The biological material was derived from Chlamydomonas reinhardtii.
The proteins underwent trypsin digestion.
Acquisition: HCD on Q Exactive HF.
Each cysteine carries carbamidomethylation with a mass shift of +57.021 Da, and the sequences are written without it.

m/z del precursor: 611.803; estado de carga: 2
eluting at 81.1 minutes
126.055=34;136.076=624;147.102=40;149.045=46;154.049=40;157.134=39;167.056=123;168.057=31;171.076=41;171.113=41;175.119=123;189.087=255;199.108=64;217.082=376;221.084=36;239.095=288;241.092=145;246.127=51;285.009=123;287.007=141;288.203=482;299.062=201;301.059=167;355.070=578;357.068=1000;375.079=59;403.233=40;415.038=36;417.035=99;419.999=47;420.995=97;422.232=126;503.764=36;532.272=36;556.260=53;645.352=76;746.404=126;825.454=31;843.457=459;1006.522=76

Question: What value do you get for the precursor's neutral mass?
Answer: 1221.591 Da, found by subtracting 1.00728 from the m/z and multiplying the difference by 2.

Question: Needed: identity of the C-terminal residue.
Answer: Arginine, i.e. R.

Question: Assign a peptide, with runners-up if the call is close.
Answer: SEYPTLEDIR
P(correct): 0.99

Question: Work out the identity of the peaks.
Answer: 175.119 y1, 288.203 y2, 403.233 y3, 532.272 y4, 645.352 y5, 746.404 y6, 843.457 y7, 422.232 y7 2+, 1006.522 y8, 503.764 y8 2+, 217.082 b2, 825.454 y7-H2O, 189.087 a2, 171.113 PT-CO internal, 199.108 PT internal, 556.260 PTLED internal, 136.076 immonium Y